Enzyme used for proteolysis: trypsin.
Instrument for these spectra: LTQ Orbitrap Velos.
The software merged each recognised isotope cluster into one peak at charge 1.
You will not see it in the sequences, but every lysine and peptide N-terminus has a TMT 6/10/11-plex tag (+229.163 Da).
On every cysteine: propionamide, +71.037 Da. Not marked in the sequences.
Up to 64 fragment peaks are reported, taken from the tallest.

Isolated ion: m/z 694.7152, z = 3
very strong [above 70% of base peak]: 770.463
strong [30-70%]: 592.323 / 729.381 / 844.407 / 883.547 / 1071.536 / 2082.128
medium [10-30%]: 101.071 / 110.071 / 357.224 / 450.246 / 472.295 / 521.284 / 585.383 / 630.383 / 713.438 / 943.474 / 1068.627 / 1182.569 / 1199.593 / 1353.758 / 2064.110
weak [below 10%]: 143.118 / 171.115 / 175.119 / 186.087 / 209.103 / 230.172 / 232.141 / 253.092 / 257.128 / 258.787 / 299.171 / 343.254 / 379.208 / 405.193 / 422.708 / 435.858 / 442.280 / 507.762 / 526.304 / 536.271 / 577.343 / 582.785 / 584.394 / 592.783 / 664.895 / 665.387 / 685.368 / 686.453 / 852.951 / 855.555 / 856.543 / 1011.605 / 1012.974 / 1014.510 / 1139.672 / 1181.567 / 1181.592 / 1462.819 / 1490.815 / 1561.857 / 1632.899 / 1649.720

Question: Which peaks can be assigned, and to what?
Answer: y_1 +R at 175.119; y_2 +G at 232.141; y_3 +F at 379.208; y_4 +A at 450.246; y_5 +A at 521.284; y_6 +A at 592.323; y_7 +H at 729.381; y_8 +D at 844.407; y_8^2+ at 422.708; y_9 +V at 943.474; y_10 +A at 1014.510; y_10^2+ at 507.762; y_11 +G at 1071.536; y_11^2+ at 536.271; y_12 +Q at 1199.593; b_1 +L at 343.254; b_2 +E at 472.295; b_3 +L at 585.383; b_4 +Q at 713.438; b_5 +G at 770.463; b_6 +I at 883.547; b_7 +Q at 1011.605; b_8 +G at 1068.627; b_9 +A at 1139.672; b_11 +VD at 1353.758; b_12 +H at 1490.815; b_13 +A at 1561.857; b_14 +A at 1632.899; y_12-H2O at 1181.592; y_12-NH3 at 1182.569; a_6 at 855.555; a_12 at 1462.819; p at 2082.128; internal-GI-CO at 143.118; internal-GI at 171.115; internal-QG at 186.087; internal-HA at 209.103; internal-DH at 253.092; internal-LQG at 299.171; immonium Q at 101.071; immonium H at 110.071; cleaved tag at 230.172

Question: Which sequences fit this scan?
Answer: LELQGIQGAVDHAAAFGR, 99%

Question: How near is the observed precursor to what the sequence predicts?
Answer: Taking 694.7146 as the calculated m/z, the error equals +0.8 ppm.

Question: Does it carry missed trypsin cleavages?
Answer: No missed cleavages.

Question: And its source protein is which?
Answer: Glyoxalase domain-containing protein 4 (Glod4, Q9CPV4), residues 184 to 201.

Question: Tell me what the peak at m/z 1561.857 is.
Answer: m/z: 1561.857 | Ion: b_13 | Description: the first 13 residues (LELQGIQGAVDHA), charge 1+